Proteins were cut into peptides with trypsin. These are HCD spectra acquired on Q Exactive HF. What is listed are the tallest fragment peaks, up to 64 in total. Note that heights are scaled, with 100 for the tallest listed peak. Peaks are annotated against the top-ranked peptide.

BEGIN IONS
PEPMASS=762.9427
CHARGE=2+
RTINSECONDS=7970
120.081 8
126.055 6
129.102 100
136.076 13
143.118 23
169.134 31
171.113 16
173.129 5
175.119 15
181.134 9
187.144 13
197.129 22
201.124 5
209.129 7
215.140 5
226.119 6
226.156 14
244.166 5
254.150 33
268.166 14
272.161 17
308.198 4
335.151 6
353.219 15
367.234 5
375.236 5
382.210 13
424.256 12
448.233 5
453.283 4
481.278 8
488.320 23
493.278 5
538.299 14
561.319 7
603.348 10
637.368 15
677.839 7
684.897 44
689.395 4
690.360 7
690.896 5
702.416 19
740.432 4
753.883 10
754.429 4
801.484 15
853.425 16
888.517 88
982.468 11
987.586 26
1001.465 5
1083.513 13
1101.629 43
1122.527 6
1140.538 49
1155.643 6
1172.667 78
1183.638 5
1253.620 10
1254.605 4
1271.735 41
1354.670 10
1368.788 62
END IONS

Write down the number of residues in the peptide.
14 amino acid residues.

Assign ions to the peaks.
175.119 (y1), 375.236 (y3), 488.320 (y4), 603.348 (y5), 702.416 (y6), 801.484 (y7), 888.517 (y8), 987.586 (y9), 1101.629 (y10), 1172.667 (y11), 1271.735 (y12), 1368.788 (y13), 684.897 (y13²⁺), 254.150 (b2), 353.219 (b3), 424.256 (b4), 538.299 (b5), 637.368 (b6), 1155.643 (y11-NH3), 129.102 (a1), 226.156 (a2), 754.429 (prec-NH3²⁺), 143.118 (int(VA-CO)), 169.134 (int(PV-CO)), 171.113 (int(VA)), 173.129 (int(TV-CO)), 187.144 (int(LT-CO)), 197.129 (int(PV)), 201.124 (int(TV)), 215.140 (int(LT)), 268.166 (int(PVA)), 382.210 (int(PVAN)), 481.278 (int(PVANV))

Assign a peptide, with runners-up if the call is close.
[+57.0215]-VPVANVSVVDLTVR, highly likely

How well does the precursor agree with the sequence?
From the calculated m/z, 762.9408, an error of +2.4 ppm follows.